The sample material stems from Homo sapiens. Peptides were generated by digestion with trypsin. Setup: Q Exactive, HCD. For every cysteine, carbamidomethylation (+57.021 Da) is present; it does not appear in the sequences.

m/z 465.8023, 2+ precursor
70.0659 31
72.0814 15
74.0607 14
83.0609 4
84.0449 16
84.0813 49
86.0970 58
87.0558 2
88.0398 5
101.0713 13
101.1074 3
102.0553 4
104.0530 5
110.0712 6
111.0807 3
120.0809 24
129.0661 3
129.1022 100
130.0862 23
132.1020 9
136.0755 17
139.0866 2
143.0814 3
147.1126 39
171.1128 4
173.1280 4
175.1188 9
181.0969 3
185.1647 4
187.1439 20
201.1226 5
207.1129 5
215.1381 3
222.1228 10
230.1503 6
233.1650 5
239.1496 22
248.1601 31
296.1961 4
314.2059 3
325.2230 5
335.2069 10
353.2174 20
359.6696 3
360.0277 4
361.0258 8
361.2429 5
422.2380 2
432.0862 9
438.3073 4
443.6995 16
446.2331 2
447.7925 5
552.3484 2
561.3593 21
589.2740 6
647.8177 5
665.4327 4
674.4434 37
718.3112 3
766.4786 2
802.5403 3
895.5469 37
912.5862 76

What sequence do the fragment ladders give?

Charge 2+ and m/z 465.8023 put the neutral mass of the precursor at 929.590 Da.

y series | from C-terminus | start H2O + H+ (19.018):
y1 147.1126: +128.0948 = K
y2 248.1601: +101.0475 = T
y3 361.2429: +113.0828 = L/I
y5 561.3593: +200.1164 = possibly L/I + S, or T + V (order not shown)
y6 674.4434: +113.0841 = L/I
y7 802.5403: +128.0969 = K
Mass difference, last y ion to MH+: 128.06 = Q

Sequence with mass gaps: QKL{200.1164}LTK. L is written for L/I.

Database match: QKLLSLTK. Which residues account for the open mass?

- LS: calculated 200.116, observed 200.1164
Whole peptide: calculated 929.591 Da, measured 929.590.

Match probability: 99%
Ion assignments:
- 129.1022: y1-H2O
- 86.0970: imm. L/I
- 84.0813: imm. K-NH3
- 147.1126: y1
- 674.4434: y6
- 248.1601: y2
- 130.0862: y1-NH3
- 239.1496: b2-H2O
- 561.3593: y5
- 353.2174: b3-NH3
- 84.0449: imm. Q-NH3
- 74.0607: imm. T
- 101.0713: a1
- 230.1503: y2-H2O
- 233.1650: b4-H2O++
- 361.2429: y3
- 665.4327: b6-H2O
- 296.1961: int LLS-H2O
- 314.2059: int LLS
- 101.1074: imm. K
- 802.5403: y7
- 552.3484: b5-H2O
- 766.4786: b7-H2O